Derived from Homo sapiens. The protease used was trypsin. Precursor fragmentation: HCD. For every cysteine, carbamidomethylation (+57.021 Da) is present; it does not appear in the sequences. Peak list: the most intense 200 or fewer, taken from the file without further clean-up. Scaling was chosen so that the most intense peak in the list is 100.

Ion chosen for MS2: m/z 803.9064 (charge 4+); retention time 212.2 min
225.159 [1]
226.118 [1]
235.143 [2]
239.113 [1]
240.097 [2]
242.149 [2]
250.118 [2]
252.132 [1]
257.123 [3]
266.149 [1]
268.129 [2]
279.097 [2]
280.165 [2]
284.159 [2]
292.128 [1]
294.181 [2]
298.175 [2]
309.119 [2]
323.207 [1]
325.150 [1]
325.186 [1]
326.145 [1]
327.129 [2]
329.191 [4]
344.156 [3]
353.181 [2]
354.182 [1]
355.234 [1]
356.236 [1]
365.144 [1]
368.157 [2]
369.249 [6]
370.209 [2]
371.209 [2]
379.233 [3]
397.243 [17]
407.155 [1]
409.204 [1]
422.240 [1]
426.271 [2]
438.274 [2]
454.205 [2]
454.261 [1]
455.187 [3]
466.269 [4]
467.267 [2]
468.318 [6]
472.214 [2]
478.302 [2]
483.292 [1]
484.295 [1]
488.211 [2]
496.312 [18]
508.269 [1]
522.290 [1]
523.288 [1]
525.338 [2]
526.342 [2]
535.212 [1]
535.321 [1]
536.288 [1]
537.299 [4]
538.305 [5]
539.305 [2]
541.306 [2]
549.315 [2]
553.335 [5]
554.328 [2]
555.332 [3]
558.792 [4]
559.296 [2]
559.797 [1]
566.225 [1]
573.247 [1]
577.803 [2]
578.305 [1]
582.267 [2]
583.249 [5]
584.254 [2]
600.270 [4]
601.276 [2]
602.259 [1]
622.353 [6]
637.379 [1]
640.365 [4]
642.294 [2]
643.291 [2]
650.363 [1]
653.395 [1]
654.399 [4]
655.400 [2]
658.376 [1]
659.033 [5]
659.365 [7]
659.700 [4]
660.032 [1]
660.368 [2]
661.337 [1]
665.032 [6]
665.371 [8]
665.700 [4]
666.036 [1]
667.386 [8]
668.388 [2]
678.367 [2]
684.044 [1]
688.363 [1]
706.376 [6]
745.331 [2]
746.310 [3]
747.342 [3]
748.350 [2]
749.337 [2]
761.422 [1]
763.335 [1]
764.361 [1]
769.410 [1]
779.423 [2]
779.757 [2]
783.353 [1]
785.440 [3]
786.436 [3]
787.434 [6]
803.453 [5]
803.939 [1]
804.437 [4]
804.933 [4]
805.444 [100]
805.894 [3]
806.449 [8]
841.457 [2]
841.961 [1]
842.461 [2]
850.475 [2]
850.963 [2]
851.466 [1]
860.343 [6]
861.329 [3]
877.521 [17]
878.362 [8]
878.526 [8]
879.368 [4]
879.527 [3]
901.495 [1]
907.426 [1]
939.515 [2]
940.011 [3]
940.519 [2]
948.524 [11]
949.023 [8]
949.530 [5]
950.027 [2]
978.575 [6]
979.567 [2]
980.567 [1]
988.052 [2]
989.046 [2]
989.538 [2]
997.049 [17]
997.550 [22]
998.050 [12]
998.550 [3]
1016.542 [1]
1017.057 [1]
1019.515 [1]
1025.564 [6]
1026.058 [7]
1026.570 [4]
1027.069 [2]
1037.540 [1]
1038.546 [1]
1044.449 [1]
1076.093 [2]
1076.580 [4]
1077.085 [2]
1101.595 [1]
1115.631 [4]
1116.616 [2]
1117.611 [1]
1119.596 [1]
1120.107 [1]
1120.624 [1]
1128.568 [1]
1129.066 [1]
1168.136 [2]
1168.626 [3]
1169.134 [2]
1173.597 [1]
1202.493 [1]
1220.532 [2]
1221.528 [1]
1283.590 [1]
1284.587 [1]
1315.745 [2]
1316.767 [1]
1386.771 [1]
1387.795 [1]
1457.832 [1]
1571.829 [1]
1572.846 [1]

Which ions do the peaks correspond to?
329.191 -> y3+, 667.386 -> y6+, 877.521 -> y8+, 978.575 -> y9+, 1115.631 -> y10+, 1315.745 -> y12+, 658.376 -> y12++, 1386.771 -> y13+, 1457.832 -> y14+, 786.436 -> y15++, 850.475 -> y16++, 948.524 -> y18++, 997.049 -> y19++, 665.032 -> y19+++, 1025.564 -> y20++, 684.044 -> y20+++, 1076.093 -> y21++, 1119.596 -> y22++, 1168.136 -> y23++, 344.156 -> b3+, 472.214 -> b4+, 600.270 -> b5+, 763.335 -> b6+, 878.362 -> b7+, 1220.532 -> b11+, 650.363 -> y6-NH3+, 549.315 -> y10-H2O++, 841.457 -> y16-H2O++, 939.515 -> y18-H2O++, 988.052 -> y19-H2O++, 1016.542 -> y20-H2O++, 1017.057 -> y20-NH3++, 326.145 -> b3-H2O+, 327.129 -> b3-NH3+, 454.205 -> b4-H2O+, 455.187 -> b4-NH3+, 582.267 -> b5-H2O+, 583.249 -> b5-NH3+, 745.331 -> b6-H2O+, 746.310 -> b6-NH3+, 860.343 -> b7-H2O+, 861.329 -> b7-NH3+, 1044.449 -> b9-H2O+, 1202.493 -> b11-H2O+, 226.118 -> int(PQ), 239.113 -> int(HT), 242.149 -> int(QL), 252.132 -> int(GPP), 257.123 -> int(QQ), 279.097 -> int(YD), 292.128 -> int(QY), 294.181 -> int(PPV), 325.186 -> int(PVQ), 353.181 -> int(TGPP), 407.155 -> int(QYD), 422.240 -> int(PPVQ), 535.212 -> int(QQYD), 354.182 -> int(TGPP) isotope, 584.254 -> b5-NH3+ isotope, 601.276 -> b5+ isotope, 665.371 -> y19+++ isotope, 665.700 -> y19+++ 2nd isotope, 666.036 -> y19+++ 3rd isotope, 668.388 -> y6+ isotope, 841.961 -> y16-H2O++ isotope, 878.526 -> y8+ isotope, 879.368 -> b7+ isotope, 879.527 -> y8+ 2nd isotope, 940.011 -> y18-H2O++ isotope, 940.519 -> y18-H2O++ 2nd isotope, 949.023 -> y18++ isotope, 949.530 -> y18++ 2nd isotope, 950.027 -> y18++ 3rd isotope, 997.550 -> y19++ isotope, 998.050 -> y19++ 2nd isotope, 998.550 -> y19++ 3rd isotope, 1026.058 -> y20++ isotope, 1120.107 -> y22++ isotope, 1221.528 -> b11+ isotope

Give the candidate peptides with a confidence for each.
#1 QSQQQYDPSTGPPVQNAASLHTPLPQLPGR (0.98)